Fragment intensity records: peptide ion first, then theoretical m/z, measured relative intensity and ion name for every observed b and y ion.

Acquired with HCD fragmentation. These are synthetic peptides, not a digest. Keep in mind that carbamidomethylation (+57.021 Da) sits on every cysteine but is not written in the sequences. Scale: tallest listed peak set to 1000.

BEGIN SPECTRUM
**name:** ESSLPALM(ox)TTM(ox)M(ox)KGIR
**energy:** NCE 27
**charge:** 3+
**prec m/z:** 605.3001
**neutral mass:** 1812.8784
#mz, RelativeIntensity, Annotation
175.119, 20, y1
217.082, 20, b2
304.114, 40, b3
558.764, 30, y9^2+
615.306, 50, y10^2+
650.825, 60, y11^2+
699.351, 1000, y12^2+
755.893, 30, y13^2+
799.409, 70, y14^2+
842.925, 20, y15^2+
969.486, 10, y8
END SPECTRUM

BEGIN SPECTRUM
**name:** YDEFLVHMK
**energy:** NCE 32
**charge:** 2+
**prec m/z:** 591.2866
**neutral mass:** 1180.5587
#mz, RelativeIntensity, Annotation
147.113, 170, y1
278.153, 280, y2
279.098, 940, b2
387.720, 60, y6^2+
408.140, 330, b3
415.212, 1000, y3
452.241, 90, y7^2+
509.755, 80, y8^2+
514.281, 530, y4
555.209, 70, b4
627.365, 480, y5
774.433, 560, y6
903.476, 900, y7
1018.503, 640, y8
END SPECTRUM

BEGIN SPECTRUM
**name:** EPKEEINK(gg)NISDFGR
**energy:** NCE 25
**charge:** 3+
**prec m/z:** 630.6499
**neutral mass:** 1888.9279
#mz, RelativeIntensity, Annotation
175.119, 10, y1
232.140, 30, y2
347.680, 10, y6^2+
379.209, 140, y3
404.701, 10, y7^2+
494.236, 110, y4
525.770, 110, y8^2+
541.777, 20, b8^2+
581.268, 1000, y5
582.791, 90, y9^2+
598.799, 20, b9^2+
613.283, 70, b5
639.333, 30, y10^2+
655.341, 50, b10^2+
694.352, 290, y6
726.367, 20, b6
768.376, 30, y12^2+
808.395, 270, y7
832.424, 40, y13^2+
840.410, 40, b7
1050.533, 20, y8
END SPECTRUM

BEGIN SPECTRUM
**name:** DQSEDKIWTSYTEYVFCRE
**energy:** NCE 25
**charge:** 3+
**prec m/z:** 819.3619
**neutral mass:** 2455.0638
#mz, RelativeIntensity, Annotation
148.060, 150, y1
244.093, 270, b2
304.162, 150, y2
331.125, 50, b3
464.192, 290, y3
501.730, 40, b8^2+
552.245, 100, y8^2+
595.770, 70, b10^2+
611.261, 1000, y4
677.293, 50, y10^2+
703.289, 50, b6
710.329, 640, y5
727.825, 170, b12^2+
792.347, 150, b13^2+
816.373, 220, b7
873.392, 640, y6
873.878, 140, b14^2+
923.413, 60, b15^2+
1002.453, 500, b8
1103.500, 330, b9
1106.996, 150, y17^2+
1190.532, 70, b10
1266.546, 60, y9
1353.596, 100, b11
END SPECTRUM

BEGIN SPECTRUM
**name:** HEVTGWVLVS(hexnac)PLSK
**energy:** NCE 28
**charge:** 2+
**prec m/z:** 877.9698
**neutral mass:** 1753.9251
#mz, RelativeIntensity, Annotation
147.113, 70, y1
234.145, 260, y2
267.109, 1000, b2
347.229, 30, y3
366.177, 420, b3
444.282, 610, y4
461.743, 30, b8^2+
467.225, 160, b4
524.246, 110, b5
710.326, 270, b6
809.394, 330, b7
922.478, 250, b8
1021.547, 470, b9
1488.831, 70, y12
END SPECTRUM

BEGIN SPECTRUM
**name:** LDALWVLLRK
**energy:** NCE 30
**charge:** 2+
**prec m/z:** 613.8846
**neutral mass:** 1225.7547
#mz, RelativeIntensity, Annotation
229.118, 270, b2
300.155, 660, b3
303.214, 130, y2
407.769, 110, y6^2+
413.239, 140, b4
416.298, 100, y3
464.311, 60, y7^2+
499.829, 340, y8^2+
529.382, 230, y4
557.343, 90, y9^2+
599.319, 100, b5
628.450, 480, y5
814.530, 1000, y6
927.614, 190, y7
998.651, 190, y8
1113.678, 70, y9
END SPECTRUM

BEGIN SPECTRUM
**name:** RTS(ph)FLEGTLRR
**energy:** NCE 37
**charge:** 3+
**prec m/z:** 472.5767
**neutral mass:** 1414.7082
#mz, RelativeIntensity, Annotation
175.119, 920, y1
222.656, 70, y3^2+
258.156, 130, b2
273.180, 80, y4^2+
301.690, 1000, y5^2+
331.220, 30, y2
366.212, 140, y6^2+
422.754, 110, y7^2+
444.304, 80, y3
496.288, 180, y8^2+
602.373, 200, y5
731.416, 100, y6
END SPECTRUM

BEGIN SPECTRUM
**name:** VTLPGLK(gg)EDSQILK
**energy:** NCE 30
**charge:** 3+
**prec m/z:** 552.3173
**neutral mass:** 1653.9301
#mz, RelativeIntensity, Annotation
147.113, 60, y1
187.144, 30, y3^2+
201.123, 100, b2
251.173, 10, y4^2+
260.197, 70, y2
373.281, 20, y3
537.793, 30, y8^2+
588.372, 50, y5
594.335, 30, y9^2+
622.846, 30, y10^2+
671.372, 1000, y11^2+
703.398, 40, y6
727.914, 240, y12^2+
778.438, 20, y13^2+
832.441, 70, y7
1074.579, 30, y8
1244.684, 20, y10
1341.737, 20, y11
END SPECTRUM

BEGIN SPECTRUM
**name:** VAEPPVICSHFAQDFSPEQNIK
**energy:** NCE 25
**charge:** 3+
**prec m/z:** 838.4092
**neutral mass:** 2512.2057
#mz, RelativeIntensity, Annotation
147.113, 24, y1
171.113, 366, b2
300.155, 146, b3
364.701, 49, y6^2+
397.208, 49, b4
728.394, 220, y6
815.426, 146, y7
824.392, 24, y14^2+
904.407, 146, y15^2+
960.949, 146, y16^2+
962.494, 122, y8
1010.483, 24, y17^2+
1059.010, 366, y18^2+
1077.521, 98, y9
1107.536, 1000, y19^2+
1172.057, 122, y20^2+
1205.580, 49, y10
1207.576, 49, y21^2+
1276.617, 49, y11
END SPECTRUM